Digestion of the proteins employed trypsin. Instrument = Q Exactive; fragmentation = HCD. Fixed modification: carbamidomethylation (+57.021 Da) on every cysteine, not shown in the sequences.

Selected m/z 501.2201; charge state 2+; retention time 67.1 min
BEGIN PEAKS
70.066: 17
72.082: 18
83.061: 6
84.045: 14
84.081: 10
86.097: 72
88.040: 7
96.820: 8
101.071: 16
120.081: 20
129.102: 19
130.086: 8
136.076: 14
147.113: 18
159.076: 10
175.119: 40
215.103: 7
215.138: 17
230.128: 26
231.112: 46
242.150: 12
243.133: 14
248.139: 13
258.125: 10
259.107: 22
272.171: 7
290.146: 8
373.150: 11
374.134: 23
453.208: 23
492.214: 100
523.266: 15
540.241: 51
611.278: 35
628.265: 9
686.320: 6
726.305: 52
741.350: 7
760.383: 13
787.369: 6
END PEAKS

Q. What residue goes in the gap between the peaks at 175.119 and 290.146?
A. It works out to 115.027, which fits aspartate (D) (residue mass 115.027).

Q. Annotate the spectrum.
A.
| m/z | ion |
|---|---|
| 492.214 | precursor-H2O++ |
| 726.305 | y6 |
| 540.241 | y4 |
| 175.119 | y1 |
| 611.278 | y5 |
| 453.208 | y3 |
| 374.134 | b3-NH3 |
| 259.107 | b2-NH3 |
| 120.081 | Imm-F |
| 101.071 | a1 |
| 84.045 | Imm-Q-NH3 |
| 136.076 | Imm-Y |
| 248.139 | a2 |
| 373.150 | b3-H2O |
| 258.125 | b2-H2O |
| 159.076 | internal AS |
| 290.146 | y2 |
| 88.040 | Imm-D |

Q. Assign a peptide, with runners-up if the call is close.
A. {"QFDASYDR": "99%"}